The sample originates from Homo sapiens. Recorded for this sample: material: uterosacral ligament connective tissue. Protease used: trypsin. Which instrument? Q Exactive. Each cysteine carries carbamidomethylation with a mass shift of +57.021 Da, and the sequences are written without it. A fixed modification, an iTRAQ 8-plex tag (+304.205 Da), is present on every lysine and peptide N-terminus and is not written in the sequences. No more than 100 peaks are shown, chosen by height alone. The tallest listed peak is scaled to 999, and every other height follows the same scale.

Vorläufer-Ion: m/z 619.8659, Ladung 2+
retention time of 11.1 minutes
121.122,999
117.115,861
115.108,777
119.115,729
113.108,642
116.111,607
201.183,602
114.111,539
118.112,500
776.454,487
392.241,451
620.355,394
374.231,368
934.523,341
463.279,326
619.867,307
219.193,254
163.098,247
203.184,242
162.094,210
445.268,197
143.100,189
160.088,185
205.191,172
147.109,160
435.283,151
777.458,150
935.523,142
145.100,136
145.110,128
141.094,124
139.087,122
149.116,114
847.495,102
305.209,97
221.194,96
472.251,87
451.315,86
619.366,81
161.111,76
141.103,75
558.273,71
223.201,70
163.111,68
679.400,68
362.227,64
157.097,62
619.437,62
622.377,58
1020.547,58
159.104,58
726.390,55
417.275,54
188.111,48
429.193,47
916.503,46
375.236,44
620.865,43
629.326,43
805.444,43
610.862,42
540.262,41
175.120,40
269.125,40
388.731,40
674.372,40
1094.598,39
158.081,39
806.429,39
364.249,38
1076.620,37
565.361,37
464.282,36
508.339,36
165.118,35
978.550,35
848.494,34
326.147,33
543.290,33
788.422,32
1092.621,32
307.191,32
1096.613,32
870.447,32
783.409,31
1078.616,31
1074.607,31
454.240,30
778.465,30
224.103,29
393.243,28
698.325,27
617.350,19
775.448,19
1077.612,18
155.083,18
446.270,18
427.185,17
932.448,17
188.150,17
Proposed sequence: SAPGGGGK [near certain]
Modified residues: only the fixed ones | Molecular formula: C39[13C]14H91N15[15N]2O16 | Share of listed intensity explained: 58% | Backbone bonds with an ion: 7 of 7 | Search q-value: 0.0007 | Order not shown by the fragments: none
Peak identities: [(113.108, "reporter"), (114.111, "reporter"), (115.108, "reporter"), (116.111, "reporter"), (117.115, "reporter"), (118.112, "reporter"), (119.115, "reporter"), (121.122, "reporter"), (269.125, "int(PGGG)"), (305.209, "cleaved tag"), (326.147, "int(PGGGG)"), (364.249, "a1"), (388.731, "y6^2+"), (392.241, "b1"), (393.243, "b1 isotope"), (435.283, "a2"), (445.268, "b2-18"), (446.270, "b2-18 isotope"), (451.315, "y1"), (463.279, "b2"), (464.282, "b2 isotope"), (508.339, "y2"), (565.361, "y3"), (610.862, "precursor-18^2+"), (617.350, "b4"), (619.867, "precursor^2+"), (622.377, "y4"), (674.372, "b5"), (679.400, "y5"), (776.454, "y6"), (777.458, "y6 isotope"), (778.465, "y6 2nd isotope"), (788.422, "b7"), (847.495, "y7"), (848.494, "y7 isotope")]